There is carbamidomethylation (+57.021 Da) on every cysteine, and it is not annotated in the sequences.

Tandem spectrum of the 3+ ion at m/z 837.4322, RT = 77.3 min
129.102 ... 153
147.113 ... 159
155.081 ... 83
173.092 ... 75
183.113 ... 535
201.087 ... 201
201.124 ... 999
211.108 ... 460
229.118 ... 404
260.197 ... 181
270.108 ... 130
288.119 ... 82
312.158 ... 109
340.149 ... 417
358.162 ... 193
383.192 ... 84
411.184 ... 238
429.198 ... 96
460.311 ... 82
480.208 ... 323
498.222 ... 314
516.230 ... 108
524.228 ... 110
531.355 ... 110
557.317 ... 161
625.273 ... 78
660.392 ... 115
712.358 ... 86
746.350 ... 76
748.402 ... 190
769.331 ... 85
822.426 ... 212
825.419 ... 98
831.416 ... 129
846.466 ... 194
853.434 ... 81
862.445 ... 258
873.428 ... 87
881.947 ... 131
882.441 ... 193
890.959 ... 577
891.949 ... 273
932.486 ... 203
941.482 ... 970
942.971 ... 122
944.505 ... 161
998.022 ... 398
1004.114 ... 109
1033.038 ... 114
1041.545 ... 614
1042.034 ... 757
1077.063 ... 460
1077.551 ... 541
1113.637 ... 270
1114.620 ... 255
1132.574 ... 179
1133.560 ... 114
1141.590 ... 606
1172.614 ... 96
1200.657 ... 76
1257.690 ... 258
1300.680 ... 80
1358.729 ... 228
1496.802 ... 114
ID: EVEASITGPMHTGSPGLWEASILK
Estimated probability: 0.90
Precursor mass error: +9.0 ppm
Explained intensity: 72%
Bonds covered: 18 of 23
Neutral mass: 2509.275 Da
Stretches of unproven order: E1-V2, P9-M10, P15-L17, S21-I22
Fragment assignments: 147.113 = y1 | 260.197 = y2 | 460.311 = y4 | 531.355 = y5 | 660.392 = y6 | 846.466 = y7 | 1113.637 = y10 | 557.317 = y10 2+ | 1200.657 = y11 | 1257.690 = y12 | 1358.729 = y13 | 748.402 = y14 2+ | 862.445 = y16 2+ | 890.959 = y17 2+ | 941.482 = y18 2+ | 998.022 = y19 2+ | 1041.545 = y20 2+ | 1077.063 = y21 2+ | 1141.590 = y22 2+ | 229.118 = b2 | 358.162 = b3 | 429.198 = b4 | 516.230 = b5 | 129.102 = y1-H2O | 853.434 = y16-H2O 2+ | 881.947 = y17-H2O 2+ | 882.441 = y17-NH3 2+ | 932.486 = y18-H2O 2+ | 1033.038 = y20-NH3 2+ | 1132.574 = y22-H2O 2+ | 211.108 = b2-H2O | 340.149 = b3-H2O | 411.184 = b4-H2O | 498.222 = b5-H2O | 712.358 = b7-H2O | 201.124 = a2 | 831.416 = precursor-H2O 3+ | 155.081 = int(GP) | 173.092 = int(EA-CO) | 201.087 = int(EA) | 270.108 = int(EAS-H2O) | 288.119 = int(EAS) | 524.228 = int(PMHTG)

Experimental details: organism=Mus musculus. Sample details: material: primary myoblasts; genotype: floxed control (Tnf flox); time: 2 days differentiation; extract: nuclear protein fraction. Proteolysis was carried out with trypsin. Tandem mass spectra were obtained on Orbitrap Exploris 480 by means of HCD fragmentation.